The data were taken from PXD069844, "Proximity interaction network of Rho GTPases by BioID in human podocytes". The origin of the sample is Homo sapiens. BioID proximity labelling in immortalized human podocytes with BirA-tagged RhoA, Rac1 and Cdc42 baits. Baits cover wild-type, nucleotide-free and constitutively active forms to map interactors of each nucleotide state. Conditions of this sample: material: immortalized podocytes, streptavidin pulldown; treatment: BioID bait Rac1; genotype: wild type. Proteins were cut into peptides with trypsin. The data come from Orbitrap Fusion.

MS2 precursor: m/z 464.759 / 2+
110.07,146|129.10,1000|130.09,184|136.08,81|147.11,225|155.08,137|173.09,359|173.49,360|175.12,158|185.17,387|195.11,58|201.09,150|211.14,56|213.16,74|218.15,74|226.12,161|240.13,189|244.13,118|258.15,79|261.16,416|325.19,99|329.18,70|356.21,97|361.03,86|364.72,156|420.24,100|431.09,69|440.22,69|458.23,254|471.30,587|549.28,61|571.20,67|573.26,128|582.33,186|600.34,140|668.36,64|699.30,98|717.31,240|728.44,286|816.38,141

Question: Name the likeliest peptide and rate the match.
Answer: {"AEKEPINK": "99%"}

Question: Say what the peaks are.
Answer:
147.11	y1
261.16	y2
471.30	y4
600.34	y5
728.44	y6
364.72	y6^2
201.09	b2
329.18	b3
458.23	b4
668.36	b6
129.10	y1-H2O
130.09	y1-NH3
244.13	y2-NH3
582.33	y5-H2O
356.21	y6-NH3^2
420.24	y7-H2O^2
440.22	b4-H2O
173.09	a2
211.14	int PI
240.13	int EK-H2O
258.15	int EK
325.19	int PIN

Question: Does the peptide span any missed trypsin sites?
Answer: Yes; the enzyme missed 1, after K3.